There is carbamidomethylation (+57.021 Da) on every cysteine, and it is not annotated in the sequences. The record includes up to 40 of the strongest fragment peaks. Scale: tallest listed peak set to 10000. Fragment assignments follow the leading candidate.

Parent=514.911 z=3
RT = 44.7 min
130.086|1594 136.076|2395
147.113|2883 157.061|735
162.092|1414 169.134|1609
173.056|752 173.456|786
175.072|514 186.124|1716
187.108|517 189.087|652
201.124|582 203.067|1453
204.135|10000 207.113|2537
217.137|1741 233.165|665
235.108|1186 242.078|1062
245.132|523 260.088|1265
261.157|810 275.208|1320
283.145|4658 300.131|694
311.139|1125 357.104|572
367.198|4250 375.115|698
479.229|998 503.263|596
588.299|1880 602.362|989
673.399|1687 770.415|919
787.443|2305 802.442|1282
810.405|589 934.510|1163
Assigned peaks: 147.113 y1 +K, 275.208 y2 +K, 602.362 y5 +NNV, 673.399 y6 +A, 787.443 y7 +N, 934.510 y8 +F, 235.108 b2 +FS, 130.086 y1-NH3, 770.415 y7-NH3, 588.299 y11-H2O++, 207.113 a2, 242.078 internal SDG-H2O, 260.088 internal SDG, 300.131 internal NAN, 375.115 internal DGSD
Shortlist: {"FSDGSDFNANNVKK": "high, 99%"}
PTMs: none
Chemical formula: C66H99N19O24
Theoretical neutral mass: 1541.7110 Da
Cleavages seen: 7 of 13
Protein's organism: Fusobacterium nucleatum
Observed mass: 1541.711 Da

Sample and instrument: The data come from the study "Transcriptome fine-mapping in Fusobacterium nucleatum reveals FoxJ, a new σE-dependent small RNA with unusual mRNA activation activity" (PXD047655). Source species: Fusobacterium nucleatum subsp. nucleatum ATCC 23726. Sample details: strain: ATCC 23726; material: cells; genome: NZ_CP028109.1. Protease for the digest: trypsin. MS/MS on Orbitrap Fusion, fragmentation by HCD.